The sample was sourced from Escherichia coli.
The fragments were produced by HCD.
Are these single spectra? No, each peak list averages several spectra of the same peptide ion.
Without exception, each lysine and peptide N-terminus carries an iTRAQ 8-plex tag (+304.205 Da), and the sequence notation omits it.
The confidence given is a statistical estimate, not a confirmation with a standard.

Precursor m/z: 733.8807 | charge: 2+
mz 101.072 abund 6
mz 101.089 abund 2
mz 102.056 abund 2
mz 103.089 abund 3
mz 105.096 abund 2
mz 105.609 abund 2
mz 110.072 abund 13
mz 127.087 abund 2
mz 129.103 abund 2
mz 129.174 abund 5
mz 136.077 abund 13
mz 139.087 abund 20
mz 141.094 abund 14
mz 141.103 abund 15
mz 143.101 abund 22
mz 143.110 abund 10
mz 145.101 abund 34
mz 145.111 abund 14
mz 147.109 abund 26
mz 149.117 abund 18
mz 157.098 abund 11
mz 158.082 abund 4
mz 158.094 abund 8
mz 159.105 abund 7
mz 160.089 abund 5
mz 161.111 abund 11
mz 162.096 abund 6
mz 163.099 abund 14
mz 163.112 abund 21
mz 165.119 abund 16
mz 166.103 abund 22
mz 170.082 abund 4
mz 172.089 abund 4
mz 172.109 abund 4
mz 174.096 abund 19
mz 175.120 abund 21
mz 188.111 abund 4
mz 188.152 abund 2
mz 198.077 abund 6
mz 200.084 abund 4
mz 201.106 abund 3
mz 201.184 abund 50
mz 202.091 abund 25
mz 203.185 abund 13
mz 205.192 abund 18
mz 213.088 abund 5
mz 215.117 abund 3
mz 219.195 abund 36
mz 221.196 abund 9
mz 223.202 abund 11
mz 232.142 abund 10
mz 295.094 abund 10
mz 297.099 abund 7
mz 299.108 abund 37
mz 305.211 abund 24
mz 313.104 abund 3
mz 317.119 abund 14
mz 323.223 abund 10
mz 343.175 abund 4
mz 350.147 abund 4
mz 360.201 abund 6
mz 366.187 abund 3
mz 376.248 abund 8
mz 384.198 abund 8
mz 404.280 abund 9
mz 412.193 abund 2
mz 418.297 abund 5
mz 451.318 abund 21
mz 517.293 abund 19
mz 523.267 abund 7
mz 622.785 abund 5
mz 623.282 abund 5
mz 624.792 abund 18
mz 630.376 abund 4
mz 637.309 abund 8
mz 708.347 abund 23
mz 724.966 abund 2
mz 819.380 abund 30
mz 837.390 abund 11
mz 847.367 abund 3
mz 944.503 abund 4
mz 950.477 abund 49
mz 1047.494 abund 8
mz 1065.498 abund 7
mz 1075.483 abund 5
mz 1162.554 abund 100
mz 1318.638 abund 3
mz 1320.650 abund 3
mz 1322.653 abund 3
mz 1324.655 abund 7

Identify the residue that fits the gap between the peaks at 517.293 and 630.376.
The distance between the peaks is 113.083, which fits the residue mass of leucine or isoleucine (L/I), 113.084.

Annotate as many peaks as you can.
* 101.07 = immonium Q
* 102.06 = immonium E
* 136.08 = immonium Y
* 158.09 = y1-NH3
* 175.12 = y1
* 215.12 = y2-NH3
* 232.14 = y2
* 305.21 = tag ion
* 343.18 = y3-NH3
* 360.20 = y3
* 517.29 = b2
* 523.27 = y4
* 630.38 = b3
* 637.31 = y5
* 708.35 = y6
* 819.38 = y7-H2O
* 837.39 = y7
* 944.50 = b6
* 950.48 = y8
* 1047.49 = y9-H2O
* 1065.50 = y9

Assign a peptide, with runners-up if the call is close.
PDIEANYQGR
Est. probability: 99%

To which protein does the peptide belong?
Outer membrane protein Slp (slp, P37194), residues 84 to 93.